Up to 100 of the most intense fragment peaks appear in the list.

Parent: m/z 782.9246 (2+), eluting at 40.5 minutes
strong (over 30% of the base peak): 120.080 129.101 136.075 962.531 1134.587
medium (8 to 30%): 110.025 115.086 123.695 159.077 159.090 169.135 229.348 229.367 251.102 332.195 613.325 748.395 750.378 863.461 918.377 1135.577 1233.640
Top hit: LAFVGDVLFNGSIGR - probable
Modifications: none | Calculated monoisotopic mass: 1563.8409 Da | Precursor error: -4.0 ppm | Backbone bonds with an ion: 5 of 14 | Species: Vibrio cholerae
Assigned peaks: y7 750.378; y8 863.461; y11 1134.587; y12 1233.640; b3 332.195; b9 962.531; imm. F 120.080

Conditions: Taxon: Vibrio cholerae O1 biovar El Tor str. N16961. Recorded for this sample: material: cell lysate immunoprecipitate; genotype: wild type with SPA-tagged vcdP over-expression plasmid; treatment: anti-FLAG pull-down; medium: LB; time: mid-log phase. Enzyme: trypsin. Run on Q Exactive Plus, fragmented with HCD.